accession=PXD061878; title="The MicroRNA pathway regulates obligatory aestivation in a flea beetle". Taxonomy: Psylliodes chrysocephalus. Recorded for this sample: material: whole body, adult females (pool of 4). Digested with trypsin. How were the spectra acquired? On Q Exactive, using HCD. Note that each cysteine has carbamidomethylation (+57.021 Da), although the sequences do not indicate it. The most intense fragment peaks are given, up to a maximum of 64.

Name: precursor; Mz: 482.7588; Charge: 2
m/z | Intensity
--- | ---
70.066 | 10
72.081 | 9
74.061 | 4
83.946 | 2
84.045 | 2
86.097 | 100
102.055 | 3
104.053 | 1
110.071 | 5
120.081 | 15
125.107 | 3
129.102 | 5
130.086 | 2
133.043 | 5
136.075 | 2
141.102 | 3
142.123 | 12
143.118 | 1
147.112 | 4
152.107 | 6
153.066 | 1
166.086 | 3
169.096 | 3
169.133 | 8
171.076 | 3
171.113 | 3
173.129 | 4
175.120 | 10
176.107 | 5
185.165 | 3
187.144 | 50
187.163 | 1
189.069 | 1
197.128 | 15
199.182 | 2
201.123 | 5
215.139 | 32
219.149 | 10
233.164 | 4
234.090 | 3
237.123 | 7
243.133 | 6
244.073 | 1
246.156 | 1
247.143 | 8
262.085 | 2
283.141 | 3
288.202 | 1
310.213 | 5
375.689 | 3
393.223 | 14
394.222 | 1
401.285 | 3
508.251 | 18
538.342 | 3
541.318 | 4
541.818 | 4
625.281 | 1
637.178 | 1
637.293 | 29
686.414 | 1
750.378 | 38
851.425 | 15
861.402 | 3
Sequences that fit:
1) LTLEDFAR, 0.99
PTMs: none; Calculated monoisotopic mass: 963.5025 Da; Mass error: +0.5 ppm; Cleavages seen: 7 of 7; From protein: Uncharacterized protein (PSYICH_LOCUS8736, A0A9P0GG16); Position in protein: 144-151; Organism: Psylliodes chrysocephalus
Interpreted peaks:
74.061,T immonium
84.045,E-H2O immonium
86.097,L/I immonium
102.055,E immonium
120.081,F immonium
175.120,y1
187.144,a2
197.128,b2-H2O
215.139,b2
243.133,int. LE
246.156,y2
310.213,b3-H2O
375.689,y6^2+
393.223,y3
508.251,y4
637.293,y5
750.378,y6
851.425,y7